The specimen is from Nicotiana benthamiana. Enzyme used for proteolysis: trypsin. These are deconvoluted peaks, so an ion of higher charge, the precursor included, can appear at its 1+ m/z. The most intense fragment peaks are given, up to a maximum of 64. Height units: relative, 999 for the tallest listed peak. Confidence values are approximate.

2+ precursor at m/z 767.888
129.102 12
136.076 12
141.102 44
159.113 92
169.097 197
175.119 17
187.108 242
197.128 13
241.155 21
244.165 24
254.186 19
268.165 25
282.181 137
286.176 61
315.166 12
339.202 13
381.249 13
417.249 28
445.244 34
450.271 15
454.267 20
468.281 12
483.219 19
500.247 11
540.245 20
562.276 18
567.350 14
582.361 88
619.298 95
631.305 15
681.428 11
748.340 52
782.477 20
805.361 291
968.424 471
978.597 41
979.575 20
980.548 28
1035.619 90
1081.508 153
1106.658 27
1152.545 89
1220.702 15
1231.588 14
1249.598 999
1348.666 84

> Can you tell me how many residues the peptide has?
15 residues.

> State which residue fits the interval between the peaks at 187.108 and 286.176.
Measured gap 99.068 versus residue mass 99.068: a match to valine (V).

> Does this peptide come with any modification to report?
Reportable modification: yes; carbamidomethylation on C13.

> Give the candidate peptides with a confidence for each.
SVVPAIYGEGGGC(cam)LR
Estimated confidence: 99%

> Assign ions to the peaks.
Y immonium (136.076), a2 (159.113), b2-18 (169.097), y1 (175.119), b2 (187.108), int. VP (197.128), b3-18 (268.165), int. PAI (282.181), b3 (286.176), int. VPAI (381.249), int. PAIY (445.244), b5 (454.267), y5 (562.276), b6 (567.350), y6 (619.298), int. PAIYGE (631.305), y7 (748.340), y8 (805.361), y9 (968.424), y10 (1081.508), y11 (1152.545), y12-18 (1231.588), y12 (1249.598), y13 (1348.666)

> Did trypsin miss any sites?
Missed sites: 0.

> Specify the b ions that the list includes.
b2, b3, b5 and b6.